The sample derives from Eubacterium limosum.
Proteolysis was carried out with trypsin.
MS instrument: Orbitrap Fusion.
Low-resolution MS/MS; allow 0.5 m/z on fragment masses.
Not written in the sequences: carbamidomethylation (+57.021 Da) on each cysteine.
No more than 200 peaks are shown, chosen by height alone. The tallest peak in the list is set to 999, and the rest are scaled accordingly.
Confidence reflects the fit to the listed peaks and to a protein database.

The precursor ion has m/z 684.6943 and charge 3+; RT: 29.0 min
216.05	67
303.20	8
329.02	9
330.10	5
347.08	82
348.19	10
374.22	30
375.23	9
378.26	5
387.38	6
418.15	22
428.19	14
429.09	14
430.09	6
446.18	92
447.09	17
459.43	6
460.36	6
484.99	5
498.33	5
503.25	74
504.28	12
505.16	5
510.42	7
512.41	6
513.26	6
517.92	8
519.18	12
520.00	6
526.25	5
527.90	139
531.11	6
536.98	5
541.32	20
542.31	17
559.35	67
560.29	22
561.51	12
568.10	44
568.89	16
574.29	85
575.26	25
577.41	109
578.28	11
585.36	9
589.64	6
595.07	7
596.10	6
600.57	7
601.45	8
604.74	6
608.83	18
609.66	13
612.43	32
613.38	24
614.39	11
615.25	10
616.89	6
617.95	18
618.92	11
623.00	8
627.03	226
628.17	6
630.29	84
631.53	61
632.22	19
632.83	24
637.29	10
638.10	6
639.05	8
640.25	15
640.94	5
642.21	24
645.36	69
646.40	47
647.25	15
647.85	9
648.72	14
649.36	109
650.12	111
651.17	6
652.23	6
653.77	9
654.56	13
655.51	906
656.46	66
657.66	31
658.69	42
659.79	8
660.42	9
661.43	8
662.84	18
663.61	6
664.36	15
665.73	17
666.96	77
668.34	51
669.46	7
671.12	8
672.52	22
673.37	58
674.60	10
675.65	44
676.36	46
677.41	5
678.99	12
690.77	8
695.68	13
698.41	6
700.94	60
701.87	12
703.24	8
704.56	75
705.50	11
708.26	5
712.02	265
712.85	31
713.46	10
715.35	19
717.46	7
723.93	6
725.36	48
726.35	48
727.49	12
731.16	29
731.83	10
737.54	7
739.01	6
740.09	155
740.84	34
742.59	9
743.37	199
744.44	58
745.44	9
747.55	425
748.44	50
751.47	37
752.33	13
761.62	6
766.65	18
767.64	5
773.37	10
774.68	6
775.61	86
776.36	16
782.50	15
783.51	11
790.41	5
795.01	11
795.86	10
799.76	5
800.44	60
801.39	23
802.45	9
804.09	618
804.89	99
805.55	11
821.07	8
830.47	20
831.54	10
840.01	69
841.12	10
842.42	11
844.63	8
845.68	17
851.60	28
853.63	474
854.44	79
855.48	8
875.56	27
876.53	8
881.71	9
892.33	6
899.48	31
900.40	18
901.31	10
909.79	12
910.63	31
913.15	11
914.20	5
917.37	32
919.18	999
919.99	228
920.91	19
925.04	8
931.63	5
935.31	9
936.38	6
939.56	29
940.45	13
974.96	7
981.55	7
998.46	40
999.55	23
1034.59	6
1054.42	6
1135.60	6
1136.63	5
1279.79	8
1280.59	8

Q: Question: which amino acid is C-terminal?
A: That is arginine (R).

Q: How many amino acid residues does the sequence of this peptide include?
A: Residue count: 20.

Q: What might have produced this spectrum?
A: SQMVLALGVVHSGQAAEAQR (99%)

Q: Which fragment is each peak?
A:
y3: 374.22
y4: 503.25
y5: 574.29
y6: 645.36
y8: 830.47
y9: 917.37
y10^2: 527.90
y11^2: 577.41
y12^2: 627.03
y13^2: 655.51
y14^2: 712.02
y15^2: 747.55
y16^2: 804.09
y17^2: 853.63
y18^2: 919.18
b2: 216.05
b3: 347.08
b4: 446.18
b6: 630.29
b7: 743.37
b8: 800.44
b9: 899.48
b10: 998.46
b14^2: 704.56
b15^2: 740.09
b16^2: 775.61
b17^2: 840.01
b18^2: 875.56
b19^2: 939.56
b5-18: 541.32
b7-18: 725.36
y3 13C: 375.23
b4 13C: 447.09
y4 13C: 504.28
y5 13C: 575.26
b7 13C: 744.44
b8 13C: 801.39
y8 13C: 831.54
b9 13C: 900.40
b10 13C: 999.55

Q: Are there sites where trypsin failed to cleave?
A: No, none.